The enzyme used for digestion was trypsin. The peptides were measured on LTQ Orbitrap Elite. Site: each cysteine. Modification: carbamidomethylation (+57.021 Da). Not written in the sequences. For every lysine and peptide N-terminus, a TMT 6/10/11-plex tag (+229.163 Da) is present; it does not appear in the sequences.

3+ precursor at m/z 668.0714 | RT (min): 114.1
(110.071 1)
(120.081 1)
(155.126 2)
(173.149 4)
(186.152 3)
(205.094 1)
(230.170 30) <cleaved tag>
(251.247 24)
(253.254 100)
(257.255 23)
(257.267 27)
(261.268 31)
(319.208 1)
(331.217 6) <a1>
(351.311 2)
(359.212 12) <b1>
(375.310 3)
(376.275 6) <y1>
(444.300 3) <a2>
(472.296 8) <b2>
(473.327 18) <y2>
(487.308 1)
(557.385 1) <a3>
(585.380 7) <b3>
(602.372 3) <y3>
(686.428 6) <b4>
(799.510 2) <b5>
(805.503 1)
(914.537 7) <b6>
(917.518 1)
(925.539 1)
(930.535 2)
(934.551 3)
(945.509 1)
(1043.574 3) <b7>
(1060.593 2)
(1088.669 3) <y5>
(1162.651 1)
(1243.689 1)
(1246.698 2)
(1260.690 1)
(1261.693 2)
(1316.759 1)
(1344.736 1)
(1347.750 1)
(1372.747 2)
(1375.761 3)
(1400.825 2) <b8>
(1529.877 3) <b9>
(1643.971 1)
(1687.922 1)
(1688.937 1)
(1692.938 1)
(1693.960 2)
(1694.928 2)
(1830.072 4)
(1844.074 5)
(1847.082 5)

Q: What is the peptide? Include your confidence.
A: ELLTLDEKEPK
P(correct): 0.99

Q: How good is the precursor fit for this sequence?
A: Error -2.1 ppm vs. calculated m/z 668.0728.